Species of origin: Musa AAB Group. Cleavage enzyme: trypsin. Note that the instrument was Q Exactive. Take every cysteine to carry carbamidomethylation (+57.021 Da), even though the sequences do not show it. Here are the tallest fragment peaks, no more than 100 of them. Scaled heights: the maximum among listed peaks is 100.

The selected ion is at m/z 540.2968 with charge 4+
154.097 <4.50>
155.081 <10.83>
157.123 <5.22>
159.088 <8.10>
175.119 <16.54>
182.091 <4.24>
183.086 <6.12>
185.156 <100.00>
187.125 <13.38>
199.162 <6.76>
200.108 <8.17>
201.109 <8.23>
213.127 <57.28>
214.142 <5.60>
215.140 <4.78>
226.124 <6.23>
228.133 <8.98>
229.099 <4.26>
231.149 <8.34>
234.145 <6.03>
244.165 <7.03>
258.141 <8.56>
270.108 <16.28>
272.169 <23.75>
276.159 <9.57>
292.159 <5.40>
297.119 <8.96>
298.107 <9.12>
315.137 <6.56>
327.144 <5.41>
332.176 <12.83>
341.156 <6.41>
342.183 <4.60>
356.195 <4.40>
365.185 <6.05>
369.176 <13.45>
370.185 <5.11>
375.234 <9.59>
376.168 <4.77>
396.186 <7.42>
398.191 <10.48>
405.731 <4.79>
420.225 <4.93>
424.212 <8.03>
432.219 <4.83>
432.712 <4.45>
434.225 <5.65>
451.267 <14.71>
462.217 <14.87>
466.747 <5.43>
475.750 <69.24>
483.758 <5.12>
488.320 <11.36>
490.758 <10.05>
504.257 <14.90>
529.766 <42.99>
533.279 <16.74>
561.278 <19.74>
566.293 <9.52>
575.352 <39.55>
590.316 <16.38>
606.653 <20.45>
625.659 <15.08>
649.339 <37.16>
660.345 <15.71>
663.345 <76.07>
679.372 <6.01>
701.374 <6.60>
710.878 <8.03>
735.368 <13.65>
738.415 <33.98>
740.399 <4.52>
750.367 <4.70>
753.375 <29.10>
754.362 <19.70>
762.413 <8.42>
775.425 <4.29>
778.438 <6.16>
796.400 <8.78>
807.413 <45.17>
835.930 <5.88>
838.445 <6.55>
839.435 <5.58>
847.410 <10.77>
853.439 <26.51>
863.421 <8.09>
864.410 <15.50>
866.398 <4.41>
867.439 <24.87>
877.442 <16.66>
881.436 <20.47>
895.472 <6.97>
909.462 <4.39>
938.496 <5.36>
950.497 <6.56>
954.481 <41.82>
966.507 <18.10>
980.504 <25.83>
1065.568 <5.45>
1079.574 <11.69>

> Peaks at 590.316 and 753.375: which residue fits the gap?
Taking the difference yields 163.059, in agreement with tyrosine (Y), residue mass 163.063.

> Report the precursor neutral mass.
Evaluating 4 × (m/z − 1.00728) gives 2157.158 Da.

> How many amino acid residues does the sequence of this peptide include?
20 residues long.

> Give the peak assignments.
276.159  y2
462.217  y4
590.316  y5
753.375  y6
881.436  y7
980.504  y8
490.758  y8^2
710.878  y12^2
606.653  y16^3
625.659  y17^3
649.339  y18^3
738.415  b8
966.507  b10
483.758  b10^2
258.141  y2-18
735.368  y6-18
863.421  y7-18
864.410  y7-17
432.219  y7-18^2
432.712  y7-17^2
270.108  internal PGD
342.183  internal PMI
420.225  internal QYK

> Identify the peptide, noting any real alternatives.
VIAGPGDKPMIVVQYKGEEK - near certain
Likely interfering peptide: AGPDYSLTVR (2+, m/z 539.78): y1 175.119, y3 375.234, y4 488.320, y5 575.352, y7 853.439, y8 950.497